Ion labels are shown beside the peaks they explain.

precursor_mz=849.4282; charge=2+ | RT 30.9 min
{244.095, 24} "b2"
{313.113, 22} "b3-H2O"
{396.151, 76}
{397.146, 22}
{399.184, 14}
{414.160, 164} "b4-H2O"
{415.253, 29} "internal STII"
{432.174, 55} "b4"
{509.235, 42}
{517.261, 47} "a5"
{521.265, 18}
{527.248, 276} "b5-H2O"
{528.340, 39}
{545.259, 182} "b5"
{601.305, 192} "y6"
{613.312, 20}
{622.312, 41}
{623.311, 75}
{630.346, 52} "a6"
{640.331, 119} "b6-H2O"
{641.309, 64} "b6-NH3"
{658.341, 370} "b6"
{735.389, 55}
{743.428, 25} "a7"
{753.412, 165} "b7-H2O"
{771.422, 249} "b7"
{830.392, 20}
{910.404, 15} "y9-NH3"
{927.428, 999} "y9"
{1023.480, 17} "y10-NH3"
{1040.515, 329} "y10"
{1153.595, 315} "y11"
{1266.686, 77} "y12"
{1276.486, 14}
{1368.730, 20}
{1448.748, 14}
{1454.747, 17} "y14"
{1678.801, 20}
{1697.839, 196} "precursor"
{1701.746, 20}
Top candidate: NESTIIIPNDPTNGGR (0.90)
Calculated mass: 1696.8380 Da; Cleavages seen: 6 of 15; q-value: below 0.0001; Observed mass: 1696.842 Da; Residues the ladder does not order: N1-E2, S3-T4, P8-D10, P11-R16

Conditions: Organism(s): Flavobacterium johnsoniae. The sample was digested using trypsin. Acquired on timsTOF Pro.